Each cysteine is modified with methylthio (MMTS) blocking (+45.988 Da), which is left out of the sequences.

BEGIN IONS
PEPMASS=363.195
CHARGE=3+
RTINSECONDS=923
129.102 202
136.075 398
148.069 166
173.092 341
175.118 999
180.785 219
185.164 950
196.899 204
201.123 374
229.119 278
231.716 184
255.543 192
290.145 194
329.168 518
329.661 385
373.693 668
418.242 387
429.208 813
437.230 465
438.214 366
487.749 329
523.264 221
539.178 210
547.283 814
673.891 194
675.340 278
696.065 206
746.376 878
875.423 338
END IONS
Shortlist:
1. LVEAQEKDR (prob. 0.99)
Modified residues: none
Formula: C45H78N14O17
Theoretical neutral mass: 1086.5669 Da
Matched intensity: 73%
Bonds covered: 8 of 8
Source protein: Uncharacterized protein (AXG93_773s1860, A0A176WCI0)
Taxon: Marchantia polymorpha
Neutral mass: 1086.563 Da
Labelled peaks: {"175.118": "y1", "290.145": "y2", "418.242": "y3", "547.283": "y4", "675.340": "y5", "746.376": "y6", "373.693": "y6++", "875.423": "y7", "438.214": "y7++", "487.749": "y8++", "329.168": "y5-H2O++", "329.661": "y5-NH3++", "429.208": "y7-H2O++", "185.164": "a2", "201.123": "internal-VE-CO", "229.119": "internal-VE"}

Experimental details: Origin (species): Marchantia polymorpha. The proteins had been digested by trypsin. Fragment spectra were generated by HCD and measured on Orbitrap Exploris 480.